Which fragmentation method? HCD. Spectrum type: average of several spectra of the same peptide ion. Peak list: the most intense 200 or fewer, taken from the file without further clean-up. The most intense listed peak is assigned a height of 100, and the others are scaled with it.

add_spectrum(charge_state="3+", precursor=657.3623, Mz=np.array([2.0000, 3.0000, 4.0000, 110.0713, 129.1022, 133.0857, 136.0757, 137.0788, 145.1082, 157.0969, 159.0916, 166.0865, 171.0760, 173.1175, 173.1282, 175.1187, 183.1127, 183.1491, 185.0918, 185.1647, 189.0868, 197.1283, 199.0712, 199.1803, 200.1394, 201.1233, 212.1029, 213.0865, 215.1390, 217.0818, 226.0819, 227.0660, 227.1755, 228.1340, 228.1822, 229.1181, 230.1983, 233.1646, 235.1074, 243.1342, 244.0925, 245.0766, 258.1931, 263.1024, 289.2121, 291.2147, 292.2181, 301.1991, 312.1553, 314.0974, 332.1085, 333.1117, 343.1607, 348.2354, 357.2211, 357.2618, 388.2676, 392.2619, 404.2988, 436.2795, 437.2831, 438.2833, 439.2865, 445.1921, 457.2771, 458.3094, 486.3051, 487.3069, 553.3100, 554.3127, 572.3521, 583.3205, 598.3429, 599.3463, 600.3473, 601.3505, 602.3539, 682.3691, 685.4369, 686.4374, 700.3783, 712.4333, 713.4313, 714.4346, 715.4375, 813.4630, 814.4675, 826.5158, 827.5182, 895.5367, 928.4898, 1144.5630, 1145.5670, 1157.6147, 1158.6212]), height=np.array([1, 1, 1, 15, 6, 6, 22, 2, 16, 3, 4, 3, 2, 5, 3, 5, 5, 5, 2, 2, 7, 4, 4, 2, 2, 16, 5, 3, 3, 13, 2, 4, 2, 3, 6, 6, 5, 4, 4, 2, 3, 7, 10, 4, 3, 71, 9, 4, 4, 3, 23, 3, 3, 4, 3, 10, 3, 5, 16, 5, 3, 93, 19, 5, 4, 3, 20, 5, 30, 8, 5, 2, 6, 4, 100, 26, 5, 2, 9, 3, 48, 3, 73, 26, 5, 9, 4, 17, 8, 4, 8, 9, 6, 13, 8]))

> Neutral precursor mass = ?
It comes to 1969.065 Da, via (m/z − 1.00728) × 3.

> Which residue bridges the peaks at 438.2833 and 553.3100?
Peak-to-peak difference 115.0267; matches aspartate (D), residue mass 115.0269.

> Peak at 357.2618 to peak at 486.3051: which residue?
Measured gap 129.0433 versus residue mass 129.0426: a match to glutamate (E).

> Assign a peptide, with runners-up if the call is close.
(+144.10)-IVENILSEDIFDFK(+144.10), secure

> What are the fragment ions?
600.3473 is b4 | 438.2833 is y2 | 713.4313 is b5 | 291.2147 is y1 | 700.3783 is y4 | 553.3100 is y3 | 601.3505 is b4 13C | 714.4346 is b5 13C | 332.1085 is internal-SED | 486.3051 is b3 | 439.2865 is y2 13C | 826.5158 is b6 | 201.1233 is internal-LS | 145.1082 is intact tag | 217.0818 is internal-SE | 1157.6147 is b9 | 258.1931 is b1 | 357.2618 is b2 | 685.4369 is a5 | 1144.5630 is y8 | 292.2181 is y1 13C | 813.4630 is y5 | 1158.6212 is b9 13C | 928.4898 is y6 | 827.5182 is b6 13C | 554.3127 is y3 13C | 245.0766 is internal-ED | 189.0868 is internal-SE-CO | 1145.5670 is y8 13C | 229.1181 is internal-VE | 445.1921 is internal-LSED | 183.1127 is internal-LS-H2O | 487.3069 is b3 13C | 715.4375 is b5 13C2 | 572.3521 is a4 | 602.3539 is b4 13C2 | 230.1983 is a1 | 235.1074 is internal-FD-CO | 895.5367 is b7-H2O | 263.1024 is internal-FD | 199.0712 is internal-SE-H2O | 227.0660 is internal-ED-H2O | 814.4675 is y5 13C | 228.1340 is internal-NI | 686.4374 is a5 13C | 314.0974 is internal-SED-H2O | 343.1607 is internal-VEN | 173.1282 is internal-LS-CO | 333.1117 is internal-SED 13C | 244.0925 is internal-EN | 458.3094 is a3 | 199.1803 is internal-IL-CO | 583.3205 is b4-NH3 | 226.0819 is internal-EN-H2O | 682.3691 is y4-H2O | 227.1755 is internal-IL | 200.1394 is internal-NI-CO

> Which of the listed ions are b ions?
b1, b2, b3, b4, b5, b6 and b9.

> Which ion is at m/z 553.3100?
m/z 553.3100 is due to y3, that is, the last 3 residues (DFK), charge 1+.

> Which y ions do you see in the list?
y1, y2, y3, y4, y5, y6 and y8.